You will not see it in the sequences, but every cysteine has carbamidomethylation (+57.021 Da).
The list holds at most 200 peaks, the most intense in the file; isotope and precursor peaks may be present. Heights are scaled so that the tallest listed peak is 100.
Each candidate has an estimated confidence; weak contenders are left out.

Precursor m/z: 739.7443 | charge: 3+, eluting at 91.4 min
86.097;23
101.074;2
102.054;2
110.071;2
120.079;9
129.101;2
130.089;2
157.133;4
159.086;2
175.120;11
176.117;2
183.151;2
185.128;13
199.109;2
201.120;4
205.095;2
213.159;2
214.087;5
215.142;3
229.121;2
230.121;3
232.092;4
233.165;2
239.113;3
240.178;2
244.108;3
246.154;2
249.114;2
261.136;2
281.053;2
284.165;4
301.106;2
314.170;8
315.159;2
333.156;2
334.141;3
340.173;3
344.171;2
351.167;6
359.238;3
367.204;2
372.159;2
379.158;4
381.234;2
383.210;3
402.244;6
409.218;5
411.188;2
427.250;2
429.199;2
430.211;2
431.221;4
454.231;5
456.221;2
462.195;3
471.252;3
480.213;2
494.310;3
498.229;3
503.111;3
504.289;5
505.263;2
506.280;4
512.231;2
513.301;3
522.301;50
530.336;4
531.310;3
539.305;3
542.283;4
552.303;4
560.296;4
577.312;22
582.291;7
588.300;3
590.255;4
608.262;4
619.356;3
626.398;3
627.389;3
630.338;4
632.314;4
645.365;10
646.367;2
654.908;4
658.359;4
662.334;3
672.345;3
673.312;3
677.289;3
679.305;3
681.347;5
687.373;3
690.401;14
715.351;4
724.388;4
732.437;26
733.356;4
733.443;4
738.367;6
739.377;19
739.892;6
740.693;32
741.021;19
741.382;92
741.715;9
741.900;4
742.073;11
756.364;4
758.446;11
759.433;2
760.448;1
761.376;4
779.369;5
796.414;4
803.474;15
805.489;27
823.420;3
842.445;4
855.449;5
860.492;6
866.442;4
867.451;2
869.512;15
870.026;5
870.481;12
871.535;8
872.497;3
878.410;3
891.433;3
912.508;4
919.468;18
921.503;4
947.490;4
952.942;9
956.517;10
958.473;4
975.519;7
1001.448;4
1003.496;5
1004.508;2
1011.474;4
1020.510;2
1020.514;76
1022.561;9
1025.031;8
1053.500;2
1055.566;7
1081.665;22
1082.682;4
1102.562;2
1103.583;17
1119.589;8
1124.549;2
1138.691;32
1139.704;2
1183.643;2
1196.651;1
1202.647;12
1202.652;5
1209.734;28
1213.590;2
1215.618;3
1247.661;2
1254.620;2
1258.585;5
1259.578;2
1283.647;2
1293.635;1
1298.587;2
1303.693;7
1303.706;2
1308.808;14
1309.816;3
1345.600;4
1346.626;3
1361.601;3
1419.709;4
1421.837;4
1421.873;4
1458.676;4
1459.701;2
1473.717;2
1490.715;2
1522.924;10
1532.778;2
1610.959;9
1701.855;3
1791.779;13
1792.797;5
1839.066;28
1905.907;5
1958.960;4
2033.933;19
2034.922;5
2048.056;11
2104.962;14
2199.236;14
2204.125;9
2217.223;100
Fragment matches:
530.336: y(4)
645.365: y(5) +D
758.446: y(6) +L
871.535: y(7) +L
1081.665: y(9) +PL
1138.691: y(10) +G
1209.734: y(11) +A
1308.808: y(12) +V
654.908: y(12)++
1421.873: y(13) +I
1522.924: y(14) +T
805.489: y(15)++ +S
869.512: y(16)++ +Q
1839.066: y(17) +T
232.092: b(3) +SSG
379.158: b(4) +F
480.213: b(5) +T
608.262: b(6) +Q
129.101: y(1)-H2O
860.492: y(16)-H2O++
214.087: b(3)-H2O
462.195: b(5)-H2O
590.255: b(6)-H2O
677.289: b(7)-H2O
891.433: b(9)-H2O
1215.618: b(13)-H2O
351.167: a(4)
2217.223: prec
86.097: immonium L/I
120.079: immonium F
646.367: y(5) isotope
1139.704: y(10) isotope
1309.816: y(12) isotope
Putative peptide: SSGFTQSTIVAGPLLLDLNRK
Estimated confidence: confident, 99%
Formula: C98H165N27O31
Theoretical neutral mass: 2216.2165 Da
Mass error: -2.4 ppm
Share of listed intensity explained: 28%
Backbone bonds with an ion: 14 of 20
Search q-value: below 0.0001
Order not fixed by the main ion series: S1-G3, P13-L14, L18-K21

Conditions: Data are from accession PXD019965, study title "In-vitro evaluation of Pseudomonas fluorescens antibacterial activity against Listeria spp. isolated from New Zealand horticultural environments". The sample was sourced from Pseudomonas fluorescens. Sample details: material: cells; medium: BHI broth; time: 24 h growth; extract: whole-cell lysate, tryptic digest. The protease here was trypsin. Tandem mass spectra were obtained on TripleTOF 6600.